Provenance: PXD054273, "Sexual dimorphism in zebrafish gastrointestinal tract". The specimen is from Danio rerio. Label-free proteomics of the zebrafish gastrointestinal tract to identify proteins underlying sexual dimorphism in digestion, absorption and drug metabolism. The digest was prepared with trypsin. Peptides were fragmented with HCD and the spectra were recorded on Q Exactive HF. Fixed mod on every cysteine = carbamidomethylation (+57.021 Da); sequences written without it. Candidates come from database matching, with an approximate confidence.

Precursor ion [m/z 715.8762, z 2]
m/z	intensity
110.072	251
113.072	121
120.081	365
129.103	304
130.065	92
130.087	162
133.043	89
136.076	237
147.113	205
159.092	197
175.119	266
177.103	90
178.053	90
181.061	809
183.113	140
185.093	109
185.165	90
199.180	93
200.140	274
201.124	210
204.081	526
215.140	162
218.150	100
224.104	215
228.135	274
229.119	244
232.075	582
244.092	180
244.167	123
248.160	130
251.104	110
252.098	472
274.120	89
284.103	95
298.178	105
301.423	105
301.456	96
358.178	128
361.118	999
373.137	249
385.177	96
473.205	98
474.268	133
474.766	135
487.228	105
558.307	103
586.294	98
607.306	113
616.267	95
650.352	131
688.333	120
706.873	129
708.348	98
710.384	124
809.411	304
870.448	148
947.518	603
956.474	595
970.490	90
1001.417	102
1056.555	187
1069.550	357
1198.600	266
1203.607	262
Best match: QVFSVDQVIMHK
Confidence: high
Mods: none; Calculated monoisotopic mass: 1429.7388 Da; Matched intensity: 20%; From protein: Enteropeptidase (tmprss15, A0AB32TAA8); Location: 853-864
Ions assigned:
mz,ion
147.113,y1
870.448,y7
1056.555,y9
1203.607,y10
228.135,b2
129.103,y1-H2O
130.087,y1-NH3
358.178,b3-NH3
200.140,a2
706.873,p-H2O^2+
110.072,immonium H
120.081,immonium F